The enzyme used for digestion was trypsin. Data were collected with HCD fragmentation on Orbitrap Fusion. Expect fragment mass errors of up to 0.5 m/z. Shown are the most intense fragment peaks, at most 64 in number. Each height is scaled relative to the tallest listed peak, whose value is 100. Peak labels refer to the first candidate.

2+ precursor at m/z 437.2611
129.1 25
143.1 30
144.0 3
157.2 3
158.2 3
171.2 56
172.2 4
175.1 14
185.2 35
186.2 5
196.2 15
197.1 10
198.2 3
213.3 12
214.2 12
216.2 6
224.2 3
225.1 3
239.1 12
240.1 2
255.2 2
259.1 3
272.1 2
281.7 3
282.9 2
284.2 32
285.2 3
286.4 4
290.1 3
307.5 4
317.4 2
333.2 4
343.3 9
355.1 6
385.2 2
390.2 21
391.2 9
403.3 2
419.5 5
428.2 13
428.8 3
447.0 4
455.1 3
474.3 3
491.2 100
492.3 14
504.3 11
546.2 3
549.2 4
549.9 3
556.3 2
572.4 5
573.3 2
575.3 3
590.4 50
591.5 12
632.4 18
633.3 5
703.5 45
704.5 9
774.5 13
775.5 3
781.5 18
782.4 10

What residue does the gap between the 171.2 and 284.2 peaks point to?
The difference is 113.0, which corresponds to leucine or isoleucine (L/I), residue mass 113.1.

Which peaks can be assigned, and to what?
491.2: y5 | 171.2: b2 | 590.4: y6 | 703.5: y7 | 284.2: b3 | 143.1: a2 | 390.2: y4 | 175.1: y1 | 492.3: y5 isotope | 428.2: p-H2O++ | 774.5: y8 | 591.5: y6 isotope | 704.5: y7 isotope | 343.3: y7-H2O++ | 572.4: y6-H2O | 333.2: y3 | 157.2: y1-H2O | 259.1: y2-NH3 | 474.3: y5-NH3 | 775.5: y8 isotope

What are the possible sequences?
VALVTGGTR
Probability correct: 0.99
Runners-up: none

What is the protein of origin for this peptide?
Acetoacetyl-CoA reductase (phaB, Q9API9), residues 6 to 14 (not unique: other genes encoding it, 1).

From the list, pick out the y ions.
y1, y3, y4, y5, y6, y7 and y8.

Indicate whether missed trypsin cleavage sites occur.
None.